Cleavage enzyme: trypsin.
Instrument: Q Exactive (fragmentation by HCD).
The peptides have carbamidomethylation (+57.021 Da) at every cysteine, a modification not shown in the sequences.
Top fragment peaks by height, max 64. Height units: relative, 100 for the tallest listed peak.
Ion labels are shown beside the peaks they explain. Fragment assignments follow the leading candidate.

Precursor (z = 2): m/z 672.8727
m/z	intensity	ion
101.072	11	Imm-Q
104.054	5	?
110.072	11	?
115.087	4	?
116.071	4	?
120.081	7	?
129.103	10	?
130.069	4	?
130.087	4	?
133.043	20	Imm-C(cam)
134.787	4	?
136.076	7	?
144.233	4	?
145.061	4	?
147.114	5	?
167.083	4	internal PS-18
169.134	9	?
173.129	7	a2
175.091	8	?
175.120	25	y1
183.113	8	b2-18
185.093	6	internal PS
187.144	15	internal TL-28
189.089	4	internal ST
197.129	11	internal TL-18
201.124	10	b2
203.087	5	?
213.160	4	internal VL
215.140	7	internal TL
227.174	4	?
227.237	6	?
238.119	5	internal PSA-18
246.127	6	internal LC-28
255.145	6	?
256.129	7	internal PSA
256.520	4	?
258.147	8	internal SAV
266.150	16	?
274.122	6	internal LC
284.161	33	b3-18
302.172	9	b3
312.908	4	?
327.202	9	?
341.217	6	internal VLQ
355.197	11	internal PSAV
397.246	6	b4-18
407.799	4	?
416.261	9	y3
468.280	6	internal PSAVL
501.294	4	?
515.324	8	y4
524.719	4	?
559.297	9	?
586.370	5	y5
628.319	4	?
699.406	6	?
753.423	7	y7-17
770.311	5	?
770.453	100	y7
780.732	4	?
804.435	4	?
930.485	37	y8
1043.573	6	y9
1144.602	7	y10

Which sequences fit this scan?
LSTLCPSAVLQR
Conf.: confident

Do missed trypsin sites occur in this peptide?
None were missed.